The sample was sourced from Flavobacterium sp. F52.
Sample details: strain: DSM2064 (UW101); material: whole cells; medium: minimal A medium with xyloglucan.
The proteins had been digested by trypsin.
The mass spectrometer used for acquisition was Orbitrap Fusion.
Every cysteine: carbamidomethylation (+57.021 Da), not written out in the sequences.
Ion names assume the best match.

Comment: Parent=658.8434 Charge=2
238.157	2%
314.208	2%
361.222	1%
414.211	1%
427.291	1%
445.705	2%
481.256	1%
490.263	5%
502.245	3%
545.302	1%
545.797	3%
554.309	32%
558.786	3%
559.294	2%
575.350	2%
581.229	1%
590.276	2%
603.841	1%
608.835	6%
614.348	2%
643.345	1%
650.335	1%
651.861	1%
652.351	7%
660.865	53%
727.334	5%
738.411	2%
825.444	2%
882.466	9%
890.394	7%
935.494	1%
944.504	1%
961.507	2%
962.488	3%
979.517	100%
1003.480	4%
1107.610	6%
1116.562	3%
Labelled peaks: b3 at 314.208, b4 at 427.291, y7++ at 445.705, y8++ at 502.245, y9++ at 558.786, y5 at 590.276, p-NH3++ at 650.335, y6 at 727.334, y7 at 890.394, y8 at 1003.480, y9 at 1116.562
Assignment: SIILYHDEAQK
Reliability: fairly high
Other candidates: -
Mods: none | Calculated monoisotopic mass: 1315.6772 Da | Precursor error: -3.8 ppm | Backbone bonds with an ion: 5 of 10 | Observed mass: 1315.672 Da | Residues the ladder does not order: S1-I2, D7-K11